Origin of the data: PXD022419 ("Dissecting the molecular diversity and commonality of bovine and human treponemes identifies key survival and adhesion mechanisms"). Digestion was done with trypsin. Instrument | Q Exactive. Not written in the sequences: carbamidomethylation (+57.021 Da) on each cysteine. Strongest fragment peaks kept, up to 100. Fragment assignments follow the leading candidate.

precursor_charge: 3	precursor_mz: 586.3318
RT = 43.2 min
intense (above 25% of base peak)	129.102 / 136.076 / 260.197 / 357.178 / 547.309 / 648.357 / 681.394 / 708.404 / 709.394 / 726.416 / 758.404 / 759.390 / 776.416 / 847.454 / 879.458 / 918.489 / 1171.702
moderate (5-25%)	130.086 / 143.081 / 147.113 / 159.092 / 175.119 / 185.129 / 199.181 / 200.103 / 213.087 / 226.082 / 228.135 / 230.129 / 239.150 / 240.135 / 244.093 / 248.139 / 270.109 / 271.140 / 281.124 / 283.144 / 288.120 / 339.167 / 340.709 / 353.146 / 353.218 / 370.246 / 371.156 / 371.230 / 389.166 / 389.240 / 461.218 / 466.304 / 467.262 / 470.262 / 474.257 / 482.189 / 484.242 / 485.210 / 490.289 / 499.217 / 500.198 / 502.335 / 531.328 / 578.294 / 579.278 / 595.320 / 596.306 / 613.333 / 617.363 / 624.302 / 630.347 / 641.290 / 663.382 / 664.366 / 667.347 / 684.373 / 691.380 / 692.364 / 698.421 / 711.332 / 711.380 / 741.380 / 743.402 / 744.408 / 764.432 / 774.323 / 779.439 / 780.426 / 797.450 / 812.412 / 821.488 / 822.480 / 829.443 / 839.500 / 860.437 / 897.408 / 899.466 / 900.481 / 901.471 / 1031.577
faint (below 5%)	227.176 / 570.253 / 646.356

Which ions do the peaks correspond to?
ion	m/z
y_1 +K	147.113
y_2 +I	260.197
y_3 +E	389.240
y_4 +T	490.289
y_5 +G	547.309
y_6 +T	648.357
y_7 +Q	776.416
y_8 +A	847.454
y_9 +A	918.489
y_10 +I	1031.577
b_3 +QKI	370.246
b_5 +NE	613.333
b_6 +L	726.416
b_7 +I	839.500
y_1-H2O	129.102
y_1-NH3	130.086
y_3-H2O	371.230
y_6-H2O	630.347
y_7-H2O	758.404
y_7-NH3	759.390
y_8-H2O	829.443
y_9-H2O	900.481
y_9-NH3	901.471
b_2-H2O	239.150
b_2-NH3	240.135
b_3-NH3	353.218
b_4-NH3	467.262
b_5-H2O	595.320
b_5-NH3	596.306
b_6-H2O	708.404
b_6-NH3	709.394
b_7-H2O	821.488
b_7-NH3	822.480
a_6	698.421
int AA	143.081
int IA	185.129
int LI-CO	199.181
int AQ	200.103
int NE-H2O	226.082
int LI	227.176
int IN	228.135
int NE	244.093
int GTE-H2O	270.109
int AAQ	271.140
int GTE	288.120
int INE-H2O	339.167
int INE	357.178
int TGTE	389.166
int INEL	470.262

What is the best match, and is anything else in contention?
QKINELIAAQTGTEIK
Confidence: confident

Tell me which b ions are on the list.
b3, b5, b6 and b7.

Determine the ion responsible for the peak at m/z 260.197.
The ion observed at m/z 260.197 is y_2. It represents the last 2 residues (IK), charge 1+.

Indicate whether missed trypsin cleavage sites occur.
The peptide has 1, after K2.